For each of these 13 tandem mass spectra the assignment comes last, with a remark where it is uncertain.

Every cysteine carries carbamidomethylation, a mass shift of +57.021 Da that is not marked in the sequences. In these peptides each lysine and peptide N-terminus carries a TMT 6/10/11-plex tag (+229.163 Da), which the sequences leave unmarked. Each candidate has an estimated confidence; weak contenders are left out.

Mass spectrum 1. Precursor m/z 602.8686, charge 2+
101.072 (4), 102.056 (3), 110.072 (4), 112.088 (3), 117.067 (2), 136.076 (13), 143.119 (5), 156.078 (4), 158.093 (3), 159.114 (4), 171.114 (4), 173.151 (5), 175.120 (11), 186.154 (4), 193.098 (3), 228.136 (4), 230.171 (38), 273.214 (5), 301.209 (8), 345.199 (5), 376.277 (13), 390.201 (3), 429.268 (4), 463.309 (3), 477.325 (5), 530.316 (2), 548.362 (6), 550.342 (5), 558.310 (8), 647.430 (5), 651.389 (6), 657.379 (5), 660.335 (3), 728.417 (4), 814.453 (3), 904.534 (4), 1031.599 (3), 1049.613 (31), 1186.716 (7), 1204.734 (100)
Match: DVNVATK
How sure: toss-up, 60%
Other possibilities: AQDIATK (long shot, 10%)
Peak identities for the first candidate: 376.277 (y1 +K), 477.325 (y2 +T), 548.362 (y3 +A), 647.430 (y4 +V), 345.199 (b1 +D), 558.310 (b3 +VN), 657.379 (b4 +V), 728.417 (b5 +A), 530.316 (a3), 1204.734 (precursor), 230.171 (tag ion)

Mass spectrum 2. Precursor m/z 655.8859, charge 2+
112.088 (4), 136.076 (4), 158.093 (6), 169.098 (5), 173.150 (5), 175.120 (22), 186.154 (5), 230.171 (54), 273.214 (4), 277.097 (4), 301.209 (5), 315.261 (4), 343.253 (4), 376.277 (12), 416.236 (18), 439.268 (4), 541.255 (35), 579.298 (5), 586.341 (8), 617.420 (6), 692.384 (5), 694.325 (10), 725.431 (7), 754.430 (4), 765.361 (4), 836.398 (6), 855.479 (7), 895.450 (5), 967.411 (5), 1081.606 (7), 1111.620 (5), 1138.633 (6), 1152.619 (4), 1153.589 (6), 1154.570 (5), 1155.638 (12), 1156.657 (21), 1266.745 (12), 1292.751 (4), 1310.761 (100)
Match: unassigned

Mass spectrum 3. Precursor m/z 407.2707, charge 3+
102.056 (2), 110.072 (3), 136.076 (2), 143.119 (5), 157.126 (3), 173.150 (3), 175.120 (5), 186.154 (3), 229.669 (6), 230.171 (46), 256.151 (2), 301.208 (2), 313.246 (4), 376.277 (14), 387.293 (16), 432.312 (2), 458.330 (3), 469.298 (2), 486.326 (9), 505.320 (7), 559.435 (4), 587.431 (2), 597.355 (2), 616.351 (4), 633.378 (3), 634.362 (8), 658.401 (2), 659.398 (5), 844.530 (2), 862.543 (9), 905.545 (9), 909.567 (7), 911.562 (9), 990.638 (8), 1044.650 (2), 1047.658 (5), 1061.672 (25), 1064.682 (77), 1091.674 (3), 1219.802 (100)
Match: unassigned

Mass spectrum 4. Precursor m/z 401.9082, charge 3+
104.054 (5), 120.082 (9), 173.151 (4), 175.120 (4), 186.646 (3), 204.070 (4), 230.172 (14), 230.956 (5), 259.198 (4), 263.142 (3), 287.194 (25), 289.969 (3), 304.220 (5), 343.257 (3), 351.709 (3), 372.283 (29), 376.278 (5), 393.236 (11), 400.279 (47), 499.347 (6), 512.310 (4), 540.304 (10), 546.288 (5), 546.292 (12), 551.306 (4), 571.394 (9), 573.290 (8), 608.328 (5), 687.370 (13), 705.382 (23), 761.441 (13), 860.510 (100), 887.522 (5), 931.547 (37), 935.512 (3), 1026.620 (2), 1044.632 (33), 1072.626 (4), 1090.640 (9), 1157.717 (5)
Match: none found

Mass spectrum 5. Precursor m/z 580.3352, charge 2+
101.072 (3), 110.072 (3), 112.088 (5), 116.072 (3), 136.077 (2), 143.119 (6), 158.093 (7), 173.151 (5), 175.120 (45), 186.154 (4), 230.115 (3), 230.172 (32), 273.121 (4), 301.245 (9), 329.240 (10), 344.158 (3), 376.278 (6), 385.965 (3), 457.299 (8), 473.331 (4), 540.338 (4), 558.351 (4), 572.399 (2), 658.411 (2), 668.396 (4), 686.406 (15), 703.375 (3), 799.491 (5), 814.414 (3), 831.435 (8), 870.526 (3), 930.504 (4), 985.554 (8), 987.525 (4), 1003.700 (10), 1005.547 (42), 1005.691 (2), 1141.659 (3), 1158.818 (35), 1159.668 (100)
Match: VQTQIADR
How sure: near certain, 98%
Modified residues: only the fixed ones
Cleavages seen: 7 of 7
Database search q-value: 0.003
Source protein: Elongation factor G (fusA, A0A1K0ISR6)
Protein's organism: Cupriavidus necator
Stretches of unproven order: none
Peak identities: 175.120 (y1 +R), 703.375 (y6), 831.435 (y7 +Q), 329.240 (b1 +V), 457.299 (b2 +Q), 558.351 (b3 +T), 686.406 (b4 +Q), 799.491 (b5 +I), 870.526 (b6 +A), 985.554 (b7 +D), 158.093 (y1-NH3), 273.121 (y2-NH3), 344.158 (y3-NH3), 814.414 (y7-NH3), 540.338 (b3-H2O), 668.396 (b4-H2O), 301.245 (a1), 658.411 (a4), 1159.668 (precursor), 101.072 (Q immonium), 112.088 (R-NH3 immonium), 230.172 (tag ion)

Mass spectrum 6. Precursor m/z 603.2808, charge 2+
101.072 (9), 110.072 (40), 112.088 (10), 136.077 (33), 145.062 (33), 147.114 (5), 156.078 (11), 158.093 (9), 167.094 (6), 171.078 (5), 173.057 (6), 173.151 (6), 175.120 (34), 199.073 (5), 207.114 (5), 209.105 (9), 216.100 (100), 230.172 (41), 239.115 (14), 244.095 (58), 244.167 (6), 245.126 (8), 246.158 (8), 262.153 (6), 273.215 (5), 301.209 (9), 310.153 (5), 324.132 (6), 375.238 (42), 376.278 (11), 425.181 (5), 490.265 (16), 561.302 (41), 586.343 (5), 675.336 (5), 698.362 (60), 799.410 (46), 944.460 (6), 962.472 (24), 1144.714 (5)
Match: no reliable match

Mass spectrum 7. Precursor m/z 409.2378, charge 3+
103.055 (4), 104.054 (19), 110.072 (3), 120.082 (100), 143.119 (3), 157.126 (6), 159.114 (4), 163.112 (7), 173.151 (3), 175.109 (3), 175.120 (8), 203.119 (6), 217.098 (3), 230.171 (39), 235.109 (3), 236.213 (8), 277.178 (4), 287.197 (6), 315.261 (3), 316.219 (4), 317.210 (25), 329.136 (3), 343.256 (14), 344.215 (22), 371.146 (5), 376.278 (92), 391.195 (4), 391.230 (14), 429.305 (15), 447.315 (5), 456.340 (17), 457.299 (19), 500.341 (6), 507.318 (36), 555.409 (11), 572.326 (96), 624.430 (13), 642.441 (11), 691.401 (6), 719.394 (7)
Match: GGLDFMK
How sure: very likely, 95%
Modified residues: only the fixed ones
Cleavages seen: 5 of 6
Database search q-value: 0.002
Stretches of unproven order: G1-G2
Peak identities: 376.278 (y1 +K), 507.318 (y2 +M), 344.215 (b2 +GG), 457.299 (b3 +L), 572.326 (b4 +D), 719.394 (b5 +F), 316.219 (a2), 429.305 (a3), 691.401 (a5), 104.054 (M immonium), 120.082 (F immonium), 230.171 (tag ion)

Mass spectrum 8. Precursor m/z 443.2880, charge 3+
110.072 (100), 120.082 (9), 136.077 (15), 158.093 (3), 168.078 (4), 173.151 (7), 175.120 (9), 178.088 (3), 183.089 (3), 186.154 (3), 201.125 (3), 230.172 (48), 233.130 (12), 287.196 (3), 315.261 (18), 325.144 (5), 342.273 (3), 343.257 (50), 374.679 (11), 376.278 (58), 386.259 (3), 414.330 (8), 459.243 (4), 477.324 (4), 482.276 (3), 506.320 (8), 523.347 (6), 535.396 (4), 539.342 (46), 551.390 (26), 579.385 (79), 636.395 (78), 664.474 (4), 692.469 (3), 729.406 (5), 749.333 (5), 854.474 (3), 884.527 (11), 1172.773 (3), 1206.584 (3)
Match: IVHIPYK
How sure: likely, 70%
Peak identities: 376.278 (y1 +K), 539.342 (y2 +Y), 636.395 (y3 +P), 343.257 (b1 +I), 579.385 (b3 +VH), 692.469 (b4 +I), 386.259 (b5-H2O^2+), 315.261 (a1), 414.330 (a2), 551.390 (a3), 664.474 (a4), 110.072 (H immonium), 136.077 (Y immonium), 230.172 (tag ion)

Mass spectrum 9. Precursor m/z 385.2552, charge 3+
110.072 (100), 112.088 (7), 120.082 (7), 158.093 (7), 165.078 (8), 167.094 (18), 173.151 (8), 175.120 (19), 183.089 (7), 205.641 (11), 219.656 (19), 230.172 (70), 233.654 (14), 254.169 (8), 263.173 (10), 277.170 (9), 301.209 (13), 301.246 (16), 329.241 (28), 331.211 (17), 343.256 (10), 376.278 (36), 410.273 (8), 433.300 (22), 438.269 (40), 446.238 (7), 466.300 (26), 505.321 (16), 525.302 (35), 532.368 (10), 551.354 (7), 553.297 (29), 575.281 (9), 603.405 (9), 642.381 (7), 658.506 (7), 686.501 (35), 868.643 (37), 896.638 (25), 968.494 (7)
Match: AHIAVGK
How sure: very likely, 90%
Modified residues: only the fixed ones
Cleavages seen: 6 of 6
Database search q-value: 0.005
Source protein: Putative phosphoenolpyruvate synthase regulatory protein (H16_A2039, Q0KA32)
Protein's organism: Cupriavidus necator
Stretches of unproven order: none
Peak identities: 376.278 (y1 +K), 433.300 (y2 +G), 532.368 (y3 +V), 603.405 (y4 +A), 301.209 (b1 +A), 438.269 (b2 +H), 551.354 (b3 +I), 410.273 (a2), 110.072 (H immonium), 230.172 (tag ion)

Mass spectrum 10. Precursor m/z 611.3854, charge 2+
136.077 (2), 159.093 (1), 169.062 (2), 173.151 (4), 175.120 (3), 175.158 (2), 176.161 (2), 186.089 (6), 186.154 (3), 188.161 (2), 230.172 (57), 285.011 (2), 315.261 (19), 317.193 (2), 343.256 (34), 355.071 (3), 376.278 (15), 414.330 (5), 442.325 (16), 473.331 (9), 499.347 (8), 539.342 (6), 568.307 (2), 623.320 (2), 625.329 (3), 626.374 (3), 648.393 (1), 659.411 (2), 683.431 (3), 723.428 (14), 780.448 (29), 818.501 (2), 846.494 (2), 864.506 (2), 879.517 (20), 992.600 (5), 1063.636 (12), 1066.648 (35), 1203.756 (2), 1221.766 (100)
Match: LVGPSYK
How sure: very likely, 95%
Modified residues: only the fixed ones
Cleavages seen: 6 of 6
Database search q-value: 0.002
Source protein: C-type cytochrome (H16_A3570, Q0K5U3)
Protein's organism: Cupriavidus necator
Stretches of unproven order: none
Peak identities: 376.278 (y1 +K), 539.342 (y2 +Y), 626.374 (y3 +S), 723.428 (y4 +P), 780.448 (y5 +G), 879.517 (y6 +V), 343.256 (b1 +L), 442.325 (b2 +V), 499.347 (b3 +G), 683.431 (b5 +PS), 846.494 (b6 +Y), 315.261 (a1), 414.330 (a2), 818.501 (a6), 1221.766 (precursor), 136.077 (Y immonium), 230.172 (tag ion)

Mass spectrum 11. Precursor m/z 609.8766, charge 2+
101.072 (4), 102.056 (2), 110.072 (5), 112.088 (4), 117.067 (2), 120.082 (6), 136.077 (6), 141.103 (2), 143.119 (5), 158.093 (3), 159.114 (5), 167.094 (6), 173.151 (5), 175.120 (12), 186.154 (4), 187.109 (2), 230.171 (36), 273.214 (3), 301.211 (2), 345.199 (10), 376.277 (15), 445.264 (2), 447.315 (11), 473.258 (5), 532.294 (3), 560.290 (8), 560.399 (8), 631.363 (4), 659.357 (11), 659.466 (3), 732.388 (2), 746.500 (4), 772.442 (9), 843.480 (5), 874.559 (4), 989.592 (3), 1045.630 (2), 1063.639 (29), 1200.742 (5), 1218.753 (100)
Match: DQSVIAK
How sure: very likely, 95%
Modified residues: only the fixed ones
Cleavages seen: 6 of 6
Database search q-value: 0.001
Source protein: Adenosylhomocysteinase (ahcY, Q0KF25)
Protein's organism: Cupriavidus necator
Stretches of unproven order: none
Peak identities: 376.277 (y1 +K), 447.315 (y2 +A), 560.399 (y3 +I), 659.466 (y4 +V), 746.500 (y5 +S), 874.559 (y6 +Q), 345.199 (b1 +D), 473.258 (b2 +Q), 560.290 (b3 +S), 659.357 (b4 +V), 772.442 (b5 +I), 843.480 (b6 +A), 445.264 (a2), 532.294 (a3), 631.363 (a4), 1218.753 (precursor), 101.072 (Q immonium), 230.171 (tag ion)

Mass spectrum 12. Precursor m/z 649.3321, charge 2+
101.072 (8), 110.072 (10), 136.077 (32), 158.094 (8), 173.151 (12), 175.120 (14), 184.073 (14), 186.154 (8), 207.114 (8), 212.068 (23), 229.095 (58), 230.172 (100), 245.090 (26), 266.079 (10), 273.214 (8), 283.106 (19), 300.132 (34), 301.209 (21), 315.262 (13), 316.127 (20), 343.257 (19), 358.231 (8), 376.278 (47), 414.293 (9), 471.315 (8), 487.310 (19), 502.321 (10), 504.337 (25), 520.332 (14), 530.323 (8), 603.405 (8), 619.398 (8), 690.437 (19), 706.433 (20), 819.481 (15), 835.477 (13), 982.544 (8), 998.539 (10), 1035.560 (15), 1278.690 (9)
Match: no reliable match

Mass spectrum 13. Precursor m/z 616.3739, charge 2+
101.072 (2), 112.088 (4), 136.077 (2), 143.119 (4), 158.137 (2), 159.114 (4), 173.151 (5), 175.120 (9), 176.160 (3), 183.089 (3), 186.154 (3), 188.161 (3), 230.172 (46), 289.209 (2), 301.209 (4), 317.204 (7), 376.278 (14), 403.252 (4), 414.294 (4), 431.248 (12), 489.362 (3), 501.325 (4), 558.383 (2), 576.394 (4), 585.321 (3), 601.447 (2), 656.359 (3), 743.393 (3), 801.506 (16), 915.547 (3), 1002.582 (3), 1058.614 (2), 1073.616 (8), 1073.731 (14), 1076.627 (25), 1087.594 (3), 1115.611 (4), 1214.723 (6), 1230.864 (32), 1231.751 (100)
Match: SNPGASIK
How sure: very likely, 90%
Modified residues: only the fixed ones
Cleavages seen: 6 of 7
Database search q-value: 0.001
Source protein: Cysteine synthase (cysK4, Q0JYL4)
Protein's organism: Cupriavidus necator
Stretches of unproven order: P3-G4
Peak identities: 376.278 (y1 +K), 489.362 (y2 +I), 576.394 (y3 +S), 801.506 (y6 +PGA), 915.547 (y7 +N), 317.204 (b1 +S), 431.248 (b2 +N), 585.321 (b4 +PG), 656.359 (b5 +A), 743.393 (b6 +S), 558.383 (y3-H2O), 289.209 (a1), 403.252 (a2), 1231.751 (precursor), 230.172 (tag ion)

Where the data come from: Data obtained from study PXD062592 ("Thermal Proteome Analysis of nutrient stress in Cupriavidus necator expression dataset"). Species of origin: Cupriavidus necator H16. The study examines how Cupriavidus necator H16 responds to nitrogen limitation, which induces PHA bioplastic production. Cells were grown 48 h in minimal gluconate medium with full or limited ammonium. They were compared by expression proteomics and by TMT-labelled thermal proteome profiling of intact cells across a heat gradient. Protease for the digest: trypsin. Instrument = Q Exactive. The software merged each recognised isotope cluster into one peak at charge 1.